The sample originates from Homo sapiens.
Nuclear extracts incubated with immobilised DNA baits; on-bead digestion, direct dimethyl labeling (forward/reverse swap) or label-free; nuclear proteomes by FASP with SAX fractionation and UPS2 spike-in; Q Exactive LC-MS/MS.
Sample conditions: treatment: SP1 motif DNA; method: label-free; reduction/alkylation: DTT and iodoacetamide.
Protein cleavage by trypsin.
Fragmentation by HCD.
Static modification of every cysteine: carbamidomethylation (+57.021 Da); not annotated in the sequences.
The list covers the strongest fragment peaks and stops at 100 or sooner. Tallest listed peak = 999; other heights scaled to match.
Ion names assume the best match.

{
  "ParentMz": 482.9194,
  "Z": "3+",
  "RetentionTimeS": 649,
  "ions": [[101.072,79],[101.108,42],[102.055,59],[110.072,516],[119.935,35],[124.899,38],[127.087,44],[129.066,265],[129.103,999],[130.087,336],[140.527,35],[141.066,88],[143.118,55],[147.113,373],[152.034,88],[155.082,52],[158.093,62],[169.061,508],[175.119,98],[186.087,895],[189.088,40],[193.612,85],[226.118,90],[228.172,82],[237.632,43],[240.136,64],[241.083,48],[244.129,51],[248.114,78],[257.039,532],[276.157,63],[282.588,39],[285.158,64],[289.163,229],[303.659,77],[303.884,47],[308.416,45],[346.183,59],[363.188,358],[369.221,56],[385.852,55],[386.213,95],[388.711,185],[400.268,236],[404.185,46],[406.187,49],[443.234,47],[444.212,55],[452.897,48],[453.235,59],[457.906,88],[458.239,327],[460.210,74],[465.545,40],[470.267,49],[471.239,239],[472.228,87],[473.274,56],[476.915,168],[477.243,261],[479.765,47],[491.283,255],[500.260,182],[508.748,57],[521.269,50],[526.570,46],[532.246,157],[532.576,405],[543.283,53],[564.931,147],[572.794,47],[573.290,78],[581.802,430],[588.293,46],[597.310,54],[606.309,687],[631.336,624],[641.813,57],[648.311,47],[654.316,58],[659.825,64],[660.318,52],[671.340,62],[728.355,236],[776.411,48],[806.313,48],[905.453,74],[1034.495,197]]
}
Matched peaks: y1 +K 147.11 | y2 +E 276.16 | y3 +S 363.19 | y4 +K 491.28 | y5 +N[+0.9840] 606.31 | y5++ 303.66 | y7 +GI 776.41 | y7++ 388.71 | y8 +E 905.45 | y8++ 453.24 | y9 +E 1034.50 | y10++ +K 581.80 | y11++ +V 631.34 | b2 +GQ 186.09 | b3 +V 285.16 | b6 +KEE 671.34 | b7 +G 728.36 | y1-H2O 129.10 | y1-NH3 130.09 | y4-H2O 473.27 | y4-NH3++ 237.63 | y5-H2O 588.29 | y9-H2O++ 508.75 | y10-H2O++ 572.79 | y10-NH3++ 573.29 | b2-NH3 169.06 | b6-NH3 654.32 | b12-H2O++ 641.81 | a2 158.09 | precursor-H2O+++ 476.92 | precursor-NH3+++ 477.24 | internal VK 228.17 | internal N[+0.9840]K 244.13 | internal KEEG 444.21 | immonium Q 101.07 | immonium K 101.11 | immonium E 102.06
Interpretation: GQVKEEGIN[+0.9840]KSEK (prob. 99%)
Modified residues: deamidation on N9
Monoisotopic mass: 1445.7362 Da
Precursor mass error: +0.1 ppm
Matched intensity: 58%
Bond coverage: 11 of 12
Species: Homo sapiens
Precursor neutral mass: 1445.736 Da